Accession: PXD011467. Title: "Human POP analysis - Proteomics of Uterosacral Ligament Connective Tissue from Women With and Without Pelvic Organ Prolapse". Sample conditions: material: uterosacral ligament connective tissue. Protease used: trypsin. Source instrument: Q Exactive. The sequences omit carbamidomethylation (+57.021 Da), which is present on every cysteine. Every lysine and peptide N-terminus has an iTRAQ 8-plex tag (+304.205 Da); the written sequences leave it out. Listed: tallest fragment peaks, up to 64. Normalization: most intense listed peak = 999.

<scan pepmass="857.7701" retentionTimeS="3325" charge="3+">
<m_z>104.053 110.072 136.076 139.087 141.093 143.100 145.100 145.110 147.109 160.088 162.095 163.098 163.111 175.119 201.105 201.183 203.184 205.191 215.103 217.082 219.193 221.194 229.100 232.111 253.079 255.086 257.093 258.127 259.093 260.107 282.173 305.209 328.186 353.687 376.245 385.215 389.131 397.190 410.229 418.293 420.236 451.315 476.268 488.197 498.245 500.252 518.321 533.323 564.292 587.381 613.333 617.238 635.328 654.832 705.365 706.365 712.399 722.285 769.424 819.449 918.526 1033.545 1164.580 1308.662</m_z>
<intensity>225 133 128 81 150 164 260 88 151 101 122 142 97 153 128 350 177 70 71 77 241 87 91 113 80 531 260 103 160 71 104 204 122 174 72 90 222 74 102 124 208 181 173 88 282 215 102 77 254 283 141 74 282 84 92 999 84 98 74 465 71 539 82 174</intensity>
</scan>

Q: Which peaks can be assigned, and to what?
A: 706.365 = b5 | 1033.545 = b8 | 819.449 = b6 | 587.381 = internal PGK | 635.328 = b4 | 564.292 = b3 | 104.053 = imm(M) | 389.131 = internal PMC | 1308.662 = y9 | 328.186 = internal IVD | 722.285 = y6 | 488.197 = internal PMCV | 654.832 = y9++ | 1164.580 = b9 | 217.082 = y2-H2O | 617.238 = internal PMCVE | 918.526 = b7

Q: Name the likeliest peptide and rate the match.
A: SGDAAIVDMVPGKPMCVES (firm, 99%)

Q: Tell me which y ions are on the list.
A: y6 and y9.

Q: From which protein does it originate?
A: Elongation factor 1-alpha 1 (EEF1A1, P68104), residues 396 to 414 (other genes whose proteins hold it: 1).

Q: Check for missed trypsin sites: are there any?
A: No missed cleavages.

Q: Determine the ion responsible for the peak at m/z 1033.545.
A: What appears at m/z 1033.545 is b8, namely the first 8 residues (SGDAAIVD), charge 1+.